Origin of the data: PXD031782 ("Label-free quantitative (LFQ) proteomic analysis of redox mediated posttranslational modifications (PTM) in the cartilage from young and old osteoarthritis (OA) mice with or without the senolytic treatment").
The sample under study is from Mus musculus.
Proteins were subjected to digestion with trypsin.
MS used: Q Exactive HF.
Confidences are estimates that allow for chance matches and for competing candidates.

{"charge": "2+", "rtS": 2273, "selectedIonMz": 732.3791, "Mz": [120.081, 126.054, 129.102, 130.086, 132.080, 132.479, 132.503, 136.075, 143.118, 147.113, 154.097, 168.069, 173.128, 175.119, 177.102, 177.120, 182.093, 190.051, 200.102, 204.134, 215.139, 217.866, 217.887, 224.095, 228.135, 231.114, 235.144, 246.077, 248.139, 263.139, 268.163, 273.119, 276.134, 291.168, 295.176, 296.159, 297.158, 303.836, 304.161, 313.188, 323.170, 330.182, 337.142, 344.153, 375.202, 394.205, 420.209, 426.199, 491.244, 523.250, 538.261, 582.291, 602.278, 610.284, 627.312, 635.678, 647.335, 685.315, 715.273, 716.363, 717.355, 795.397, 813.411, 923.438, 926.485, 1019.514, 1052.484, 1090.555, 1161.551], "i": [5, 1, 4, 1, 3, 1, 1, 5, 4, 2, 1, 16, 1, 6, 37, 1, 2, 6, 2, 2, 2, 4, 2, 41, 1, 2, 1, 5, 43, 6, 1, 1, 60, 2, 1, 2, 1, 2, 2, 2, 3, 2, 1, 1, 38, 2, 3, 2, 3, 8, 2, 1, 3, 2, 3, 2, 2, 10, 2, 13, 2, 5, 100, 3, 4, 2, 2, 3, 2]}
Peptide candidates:
- (cam)-FAVYLPPQAESGK: 75%
Observed mass: 1462.744 Da
Matched peaks:
120.081 imm. F
129.102 y1-H2O
130.086 y1-NH3
136.075 imm. Y
147.113 y1
177.102 a1
200.102 int QA
204.134 y2
235.144 int VY-CO
248.139 a2
263.139 int VY
276.134 b2
291.168 y3
297.158 int PQA
323.170 int PPQ
375.202 b3
394.205 int PPQA
420.209 y4
426.199 int PQAE
491.244 y5
523.250 int PPQAE
538.261 b4
602.278 y6-NH3
610.284 int PPQAES
716.363 y7
795.397 y8-H2O
813.411 y8
926.485 y9